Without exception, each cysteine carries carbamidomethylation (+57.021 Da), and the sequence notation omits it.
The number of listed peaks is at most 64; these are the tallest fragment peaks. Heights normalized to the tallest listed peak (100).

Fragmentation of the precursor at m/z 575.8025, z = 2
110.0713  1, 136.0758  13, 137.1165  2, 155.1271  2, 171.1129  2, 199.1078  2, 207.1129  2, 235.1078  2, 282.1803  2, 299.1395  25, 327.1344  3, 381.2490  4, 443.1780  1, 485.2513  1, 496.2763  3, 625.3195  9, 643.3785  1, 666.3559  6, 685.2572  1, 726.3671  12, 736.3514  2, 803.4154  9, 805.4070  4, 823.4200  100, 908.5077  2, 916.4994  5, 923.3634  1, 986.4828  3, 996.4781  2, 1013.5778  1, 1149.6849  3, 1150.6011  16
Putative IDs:
* SFLHGPELDK(+8.01) (85%)
Elemental formula: C46[13C]6H79N11[15N]2O16; Theoretical neutral mass: 1149.5910 Da; Precursor mass error: -0.5 ppm; Explained intensity: 20%; Bond coverage: 4 of 9; Taxon: Homo sapiens; Neutral mass: 1149.590 Da
Fragment assignments: imm(H) at 110.0713, y1-H2O at 137.1165, y1 at 155.1271, a2 at 207.1129, b2 at 235.1078, b4 at 485.2513, y6 at 666.3559, y7 at 803.4154, y8 at 916.4994, b9 at 996.4781, p at 1150.6011

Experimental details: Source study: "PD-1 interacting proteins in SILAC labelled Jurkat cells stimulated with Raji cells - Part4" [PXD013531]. The sample analysed here came from Homo sapiens. Conditions of this sample: strain: Jurkat T cells with heavy-labelled Raji B cells; material: PD-1-OST affinity-purified complexes from cell lysate; extract: Strep-Tactin affinity purification. Digestion was done with trypsin. Data acquired on Orbitrap Fusion Lumos. Fragments with a clear isotope pattern were recalculated as singly charged ions.